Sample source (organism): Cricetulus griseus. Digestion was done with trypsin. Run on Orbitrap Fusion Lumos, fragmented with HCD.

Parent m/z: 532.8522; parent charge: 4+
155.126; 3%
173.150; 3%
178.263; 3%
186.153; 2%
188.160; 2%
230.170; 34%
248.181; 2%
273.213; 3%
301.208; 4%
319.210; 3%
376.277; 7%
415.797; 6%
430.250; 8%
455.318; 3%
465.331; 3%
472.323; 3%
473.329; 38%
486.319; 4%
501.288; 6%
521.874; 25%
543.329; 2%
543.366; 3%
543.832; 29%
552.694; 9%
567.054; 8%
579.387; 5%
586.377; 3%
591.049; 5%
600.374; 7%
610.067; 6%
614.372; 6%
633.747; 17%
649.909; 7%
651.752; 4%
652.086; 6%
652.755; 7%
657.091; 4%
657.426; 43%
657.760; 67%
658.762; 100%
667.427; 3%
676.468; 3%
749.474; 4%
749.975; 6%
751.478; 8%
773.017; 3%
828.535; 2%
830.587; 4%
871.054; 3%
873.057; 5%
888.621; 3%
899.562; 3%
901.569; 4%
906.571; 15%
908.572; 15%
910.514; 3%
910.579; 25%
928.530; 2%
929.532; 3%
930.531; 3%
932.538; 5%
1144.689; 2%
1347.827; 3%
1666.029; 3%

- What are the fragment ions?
  376.277 (y1 +K[TMT6plex]) | 473.329 (y2 +P) | 830.587 (y3 +K[TMT6plex]) | 415.797 (y3 2+) | 465.331 (y4 2+ +V) | 521.874 (y5 2+ +L) | 579.387 (y6 2+ +D) | 567.054 (y9 3+ +AIK[TMT6plex]) | 610.067 (y10 3+ +E) | 301.208 (b1 +[TMT6plex]-A) | 430.250 (b2 +E) | 501.288 (b3 +A) | 614.372 (b4 +I) | 486.319 (b5 2+ +K[TMT6plex]) | 543.832 (b6 2+ +D) | 600.374 (b7 2+ +L) | 649.909 (b8 2+ +V) | 828.535 (b9 2+ +K[TMT6plex]) | 552.694 (b9 3+) | 455.318 (y2-H2O) | 273.213 (a1) | 586.377 (a4) | 230.170 (cleaved tag)

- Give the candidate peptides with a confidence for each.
  [TMT6plex]-AEAIK[TMT6plex]DLVK[TMT6plex]PK[TMT6plex] (confidence 99%)

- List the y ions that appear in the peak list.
  y1, y2, y3, y4, y5, y6, y9 and y10.

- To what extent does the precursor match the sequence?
  From the calculated m/z, 532.8523, an error of -0.3 ppm follows.

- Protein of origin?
  Large ribosomal subunit protein eL29 (H671_4g12093, A0A061I857), residues 513 to 523; it is shared, with other genes numbering 11.

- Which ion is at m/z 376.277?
  m/z 376.277 is due to y1, that is, the last residue (K), charge 1+.